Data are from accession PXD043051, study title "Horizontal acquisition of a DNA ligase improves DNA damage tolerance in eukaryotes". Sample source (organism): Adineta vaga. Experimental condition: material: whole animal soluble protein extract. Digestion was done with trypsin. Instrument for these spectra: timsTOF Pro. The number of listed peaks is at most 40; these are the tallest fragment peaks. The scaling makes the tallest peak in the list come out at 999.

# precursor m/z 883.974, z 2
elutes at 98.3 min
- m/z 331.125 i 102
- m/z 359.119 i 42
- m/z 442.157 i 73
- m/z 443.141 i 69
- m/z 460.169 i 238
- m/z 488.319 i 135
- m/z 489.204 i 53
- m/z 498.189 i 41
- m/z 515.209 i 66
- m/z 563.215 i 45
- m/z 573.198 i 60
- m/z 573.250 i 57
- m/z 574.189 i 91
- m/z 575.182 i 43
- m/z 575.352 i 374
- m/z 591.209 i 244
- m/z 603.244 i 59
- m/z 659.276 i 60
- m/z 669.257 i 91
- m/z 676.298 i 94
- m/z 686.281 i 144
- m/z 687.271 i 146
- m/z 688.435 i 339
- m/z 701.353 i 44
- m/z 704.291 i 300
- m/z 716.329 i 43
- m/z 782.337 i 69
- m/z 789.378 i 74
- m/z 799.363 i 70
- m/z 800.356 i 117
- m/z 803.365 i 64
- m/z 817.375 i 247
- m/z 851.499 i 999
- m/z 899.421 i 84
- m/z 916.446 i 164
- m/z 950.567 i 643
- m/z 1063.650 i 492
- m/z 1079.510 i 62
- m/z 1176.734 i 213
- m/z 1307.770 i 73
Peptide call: TNDEMLLVYLSSLIR - firm
Mods: none | Elemental formula: C78H131N19O25S | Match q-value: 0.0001 | Neutral mass: 1765.933 Da | Order not fixed by the main ion series: T1-D3, S12-R15
Ions assigned:
- m/z 331.125 i 102 assignment b3
- m/z 359.119 i 42 assignment int(NDE)
- m/z 442.157 i 73 assignment b4-H2O
- m/z 443.141 i 69 assignment b4-NH3
- m/z 460.169 i 238 assignment b4
- m/z 488.319 i 135 assignment y4
- m/z 489.204 i 53 assignment int(DEML)
- m/z 498.189 i 41 assignment unassigned
- m/z 515.209 i 66 assignment unassigned
- m/z 563.215 i 45 assignment a5
- m/z 573.198 i 60 assignment b5-H2O
- m/z 573.250 i 57 assignment unassigned
- m/z 574.189 i 91 assignment unassigned
- m/z 575.182 i 43 assignment unassigned
- m/z 575.352 i 374 assignment y5
- m/z 591.209 i 244 assignment b5
- m/z 603.244 i 59 assignment unassigned
- m/z 659.276 i 60 assignment unassigned
- m/z 669.257 i 91 assignment unassigned
- m/z 676.298 i 94 assignment a6
- m/z 686.281 i 144 assignment b6-H2O
- m/z 687.271 i 146 assignment b6-NH3
- m/z 688.435 i 339 assignment y6
- m/z 701.353 i 44 assignment unassigned
- m/z 704.291 i 300 assignment b6
- m/z 716.329 i 43 assignment unassigned
- m/z 782.337 i 69 assignment unassigned
- m/z 789.378 i 74 assignment a7
- m/z 799.363 i 70 assignment b7-H2O
- m/z 800.356 i 117 assignment b7-NH3
- m/z 803.365 i 64 assignment unassigned
- m/z 817.375 i 247 assignment b7
- m/z 851.499 i 999 assignment y7
- m/z 899.421 i 84 assignment b8-NH3
- m/z 916.446 i 164 assignment b8
- m/z 950.567 i 643 assignment y8
- m/z 1063.650 i 492 assignment y9
- m/z 1079.510 i 62 assignment b9
- m/z 1176.734 i 213 assignment y10
- m/z 1307.770 i 73 assignment y11